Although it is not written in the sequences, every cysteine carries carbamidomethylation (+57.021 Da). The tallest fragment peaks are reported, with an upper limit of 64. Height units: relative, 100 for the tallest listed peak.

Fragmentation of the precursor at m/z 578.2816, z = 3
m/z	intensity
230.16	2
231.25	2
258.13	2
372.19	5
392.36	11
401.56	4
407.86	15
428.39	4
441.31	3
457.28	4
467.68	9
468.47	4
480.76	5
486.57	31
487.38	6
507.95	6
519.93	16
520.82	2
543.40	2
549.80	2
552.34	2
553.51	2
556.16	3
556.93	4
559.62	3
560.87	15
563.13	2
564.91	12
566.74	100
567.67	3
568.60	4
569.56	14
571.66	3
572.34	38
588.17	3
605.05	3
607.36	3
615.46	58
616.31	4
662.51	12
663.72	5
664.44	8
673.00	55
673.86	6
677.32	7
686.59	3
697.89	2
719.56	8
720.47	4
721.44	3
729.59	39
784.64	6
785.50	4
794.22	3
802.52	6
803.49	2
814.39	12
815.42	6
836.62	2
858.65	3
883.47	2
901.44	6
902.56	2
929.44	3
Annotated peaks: 392.36 is y3; 677.32 is y6; 814.39 is y7; 407.86 is y7^2; 507.95 is y9^2; 564.91 is y10^2; 615.46 is y11^2; 673.00 is y12^2; 729.59 is y13^2; 519.93 is b9-H2O^2; 569.56 is b10-H2O^2; 662.51 is b12-H2O^2; 719.56 is b6 or b13-H2O^2; 572.34 is precursor-H2O^3; 815.42 is y7 isotope
Top candidate: QFLDTNTVHVADNMK
Probability correct: 99%
Modified residues: none | Theoretical neutral mass: 1731.8250 Da | Error: -1.2 ppm | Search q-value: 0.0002 | From protein: Small ribosomal subunit protein mS40 (A0A8W8KU82) | Protein positions: 137-151 | Neutral mass: 1731.823 Da

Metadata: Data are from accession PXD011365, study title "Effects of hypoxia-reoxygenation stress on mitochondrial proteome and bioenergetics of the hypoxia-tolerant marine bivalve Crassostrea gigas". organism=Magallana gigas. Sample conditions: material: gill mitochondria; extract: phosphoprotein-enriched mitochondrial proteins. The proteins were cleaved with trypsin. MS2 resolution: low (0.5 m/z tolerance).